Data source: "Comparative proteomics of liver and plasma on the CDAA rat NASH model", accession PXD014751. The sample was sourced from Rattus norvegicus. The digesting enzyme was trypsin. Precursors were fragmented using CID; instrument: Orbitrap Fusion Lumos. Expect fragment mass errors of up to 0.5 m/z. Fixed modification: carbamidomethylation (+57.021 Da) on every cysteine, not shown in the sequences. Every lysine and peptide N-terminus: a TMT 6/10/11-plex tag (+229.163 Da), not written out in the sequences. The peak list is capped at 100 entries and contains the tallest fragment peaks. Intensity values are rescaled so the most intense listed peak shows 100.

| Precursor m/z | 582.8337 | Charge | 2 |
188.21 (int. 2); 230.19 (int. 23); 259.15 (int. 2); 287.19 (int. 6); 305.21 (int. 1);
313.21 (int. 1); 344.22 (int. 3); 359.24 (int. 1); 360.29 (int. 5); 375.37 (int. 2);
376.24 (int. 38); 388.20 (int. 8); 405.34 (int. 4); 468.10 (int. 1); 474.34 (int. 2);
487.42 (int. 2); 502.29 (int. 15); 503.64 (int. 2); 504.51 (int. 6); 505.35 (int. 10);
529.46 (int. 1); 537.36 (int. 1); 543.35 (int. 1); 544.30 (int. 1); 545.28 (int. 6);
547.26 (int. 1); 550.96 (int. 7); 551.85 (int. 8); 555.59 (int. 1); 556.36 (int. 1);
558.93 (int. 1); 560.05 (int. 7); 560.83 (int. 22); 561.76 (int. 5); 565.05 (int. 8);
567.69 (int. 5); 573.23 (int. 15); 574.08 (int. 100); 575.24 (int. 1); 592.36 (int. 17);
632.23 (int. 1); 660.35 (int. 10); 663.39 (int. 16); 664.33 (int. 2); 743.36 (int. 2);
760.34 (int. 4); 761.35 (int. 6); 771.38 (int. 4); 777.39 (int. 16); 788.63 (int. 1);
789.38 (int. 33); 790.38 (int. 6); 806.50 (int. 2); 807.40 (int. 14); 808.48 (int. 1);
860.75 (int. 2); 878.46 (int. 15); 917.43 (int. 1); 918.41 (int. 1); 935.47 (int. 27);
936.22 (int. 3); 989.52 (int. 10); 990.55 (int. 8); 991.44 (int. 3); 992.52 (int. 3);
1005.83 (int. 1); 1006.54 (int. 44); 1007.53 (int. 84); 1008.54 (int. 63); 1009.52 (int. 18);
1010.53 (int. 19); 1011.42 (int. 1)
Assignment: GTNASEK
Probability correct: 0.99
Not ruled out: none in contention
Modified residues: only the fixed ones; Chemical formula: C43[13C]8H87N11[15N]2O17; Theoretical neutral mass: 1163.6552 Da; Precursor mass error: -2.0 ppm; Explained intensity: 44%; Bond coverage: 6 of 6; Residues whose order the peaks leave open: none
Explained peaks:
p-H2O++ 574.08
y(1) 376.24
b(6) 789.38
y(3) 592.36
y(4) 663.39
y(5) 777.39
b(4) 573.23
b(3) 502.29
y(6) 878.46
y(2) 505.35
b(5) 660.35
b(2) 388.20
b(1) 287.19
b(6) isotope 790.38
a(6) 761.35
a(4) 545.28
a(2) 360.29
y(5)-NH3 760.34
b(6)-H2O 771.38
a(1) 259.15
y(4) isotope 664.33